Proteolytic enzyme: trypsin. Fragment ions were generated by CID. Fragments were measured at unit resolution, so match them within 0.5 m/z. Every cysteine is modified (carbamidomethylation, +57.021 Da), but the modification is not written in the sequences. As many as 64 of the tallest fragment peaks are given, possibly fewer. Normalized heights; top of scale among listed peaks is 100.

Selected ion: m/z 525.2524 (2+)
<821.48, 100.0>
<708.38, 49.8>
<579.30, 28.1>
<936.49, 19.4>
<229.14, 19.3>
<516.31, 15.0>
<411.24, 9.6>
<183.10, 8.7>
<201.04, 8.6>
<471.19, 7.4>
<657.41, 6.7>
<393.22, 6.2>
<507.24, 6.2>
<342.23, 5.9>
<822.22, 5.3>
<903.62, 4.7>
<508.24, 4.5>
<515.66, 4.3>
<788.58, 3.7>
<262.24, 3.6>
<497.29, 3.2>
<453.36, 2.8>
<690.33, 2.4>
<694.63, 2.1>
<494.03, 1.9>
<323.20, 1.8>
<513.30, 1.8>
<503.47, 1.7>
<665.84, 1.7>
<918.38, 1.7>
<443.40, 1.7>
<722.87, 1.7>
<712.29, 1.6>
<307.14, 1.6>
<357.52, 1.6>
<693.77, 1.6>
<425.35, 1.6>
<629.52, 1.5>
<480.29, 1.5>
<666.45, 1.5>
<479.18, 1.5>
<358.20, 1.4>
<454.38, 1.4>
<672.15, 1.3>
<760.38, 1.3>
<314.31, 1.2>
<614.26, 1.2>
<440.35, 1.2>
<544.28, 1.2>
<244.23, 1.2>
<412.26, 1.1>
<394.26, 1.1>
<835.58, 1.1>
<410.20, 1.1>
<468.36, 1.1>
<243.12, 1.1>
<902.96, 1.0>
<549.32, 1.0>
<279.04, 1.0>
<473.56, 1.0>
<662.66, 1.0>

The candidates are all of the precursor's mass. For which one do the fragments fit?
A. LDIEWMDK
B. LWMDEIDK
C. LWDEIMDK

A. The matched b and y ions number 14 for A, 5 for B and 8 for C.

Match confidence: 99%
Labelled peaks:
y2+ 262.24
y3+ 393.22
y4+ 579.30
y5+ 708.38
y6+ 821.48
y6++ 411.24
y7+ 936.49
b2+ 229.14
b3+ 342.23
b4+ 471.19
b5+ 657.41
b6+ 788.58
b7+ 903.62
y5-H2O+ 690.33
b4-H2O+ 453.36
a2+ 201.04
precursor-H2O++ 516.31
y3+ isotope 394.26